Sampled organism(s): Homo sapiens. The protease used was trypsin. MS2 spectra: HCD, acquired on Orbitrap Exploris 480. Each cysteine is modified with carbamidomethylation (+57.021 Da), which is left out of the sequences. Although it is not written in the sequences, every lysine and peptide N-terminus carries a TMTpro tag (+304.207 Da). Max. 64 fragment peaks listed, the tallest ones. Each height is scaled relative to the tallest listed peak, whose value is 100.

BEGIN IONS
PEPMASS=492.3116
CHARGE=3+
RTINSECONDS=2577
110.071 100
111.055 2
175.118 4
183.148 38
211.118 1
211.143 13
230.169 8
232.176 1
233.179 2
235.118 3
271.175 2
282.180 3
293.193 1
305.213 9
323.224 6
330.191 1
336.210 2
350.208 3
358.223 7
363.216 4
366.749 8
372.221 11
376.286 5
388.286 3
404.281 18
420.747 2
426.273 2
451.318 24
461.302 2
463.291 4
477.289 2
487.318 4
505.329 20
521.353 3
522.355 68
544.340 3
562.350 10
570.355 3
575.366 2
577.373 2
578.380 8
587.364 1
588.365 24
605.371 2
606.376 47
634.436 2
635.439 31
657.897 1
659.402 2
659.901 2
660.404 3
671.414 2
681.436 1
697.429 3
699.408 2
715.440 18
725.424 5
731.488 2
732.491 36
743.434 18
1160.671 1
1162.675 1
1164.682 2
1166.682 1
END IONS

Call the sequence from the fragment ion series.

The precursor's neutral mass is 1473.913 Da, given m/z 492.3116 and charge 3+.

From the C-terminus, the y series, with water plus one proton (19.018) as its origin:
y1 451.318: +432.300 = K(+304.21)
y2 522.355: +71.037 = A
y3 635.439: +113.084 = L/I
y4 732.491: +97.052 = P
End of the y ladder to MH+: 742.43 = a gap, left open

b ladder (N-terminus first), start = proton (1.007):
b1 404.281: +403.274 = V with the terminal +304.21
b2 505.329: +101.048 = T
b3 606.376: +101.047 = T
b4 743.434: +137.058 = H

For the matched peptide, VTTHPLAK, the calculated mass is 1473.916 Da. The mass differences alone cannot distinguish L from I.

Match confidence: confident
Peaks accounted for:
110.071: imm H
183.148: int. PL-CO
211.143: int. PL
235.118: int. HP
282.180: int. PLA
305.213: tag ion
363.216: b4-H2O²⁺
366.749: y4²⁺
372.221: b4²⁺
376.286: a1
404.281: b1
420.747: b5²⁺
451.318: y1
477.289: b6²⁺
487.318: b2-H2O
505.329: b2
522.355: y2
578.380: a3
588.365: b3-H2O
606.376: b3
635.439: y3
715.440: a4
725.424: b4-H2O
732.491: y4
743.434: b4